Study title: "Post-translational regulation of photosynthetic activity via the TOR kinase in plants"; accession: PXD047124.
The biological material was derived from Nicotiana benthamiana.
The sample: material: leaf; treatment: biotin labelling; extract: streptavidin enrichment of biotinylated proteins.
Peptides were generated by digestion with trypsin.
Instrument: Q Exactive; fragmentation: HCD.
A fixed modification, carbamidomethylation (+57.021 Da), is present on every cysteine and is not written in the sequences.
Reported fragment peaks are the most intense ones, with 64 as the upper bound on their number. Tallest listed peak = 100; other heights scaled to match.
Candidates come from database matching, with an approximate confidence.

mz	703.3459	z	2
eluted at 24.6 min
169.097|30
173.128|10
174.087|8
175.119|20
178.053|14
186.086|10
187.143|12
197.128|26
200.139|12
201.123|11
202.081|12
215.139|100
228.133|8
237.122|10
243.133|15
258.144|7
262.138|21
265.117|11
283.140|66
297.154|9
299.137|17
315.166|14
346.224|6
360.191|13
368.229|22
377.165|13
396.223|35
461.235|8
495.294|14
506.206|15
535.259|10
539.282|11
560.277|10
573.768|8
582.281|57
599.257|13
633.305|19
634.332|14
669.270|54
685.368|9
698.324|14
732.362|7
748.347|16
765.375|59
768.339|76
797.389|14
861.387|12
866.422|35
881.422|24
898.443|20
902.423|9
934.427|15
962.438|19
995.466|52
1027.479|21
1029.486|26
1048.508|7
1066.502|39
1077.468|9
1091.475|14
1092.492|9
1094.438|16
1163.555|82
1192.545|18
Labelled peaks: 262.138 = y2, 377.165 = y3, 506.206 = y4, 669.270 = y5, 768.339 = y6, 881.422 = y7, 995.466 = y8, 1066.502 = y9, 1163.555 = y10, 582.281 = y10(2+), 243.133 = b2, 573.768 = y10-NH3(2+), 215.139 = a2, 169.097 = int(PA), 186.086 = int(AN), 200.139 = int(NI-CO), 228.133 = int(NI), 283.140 = int(PAN), 396.223 = int(IPAN), 495.294 = int(PANIV)
First choice: EIPANIVYEDDK
ID confidence: almost certain
Chemical formula: C62H96N14O23; Mass error: -0.0 ppm; Matched intensity: 53%; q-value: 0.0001; Observed mass: 1404.677 Da
Probable co-eluting peptide: LTYYTPEYQTK, 2+, precursor 703.85. Ions: 539.282 = y4, 765.375 = y6, 866.422 = y7, 1029.486 = y8, 1192.545 = y9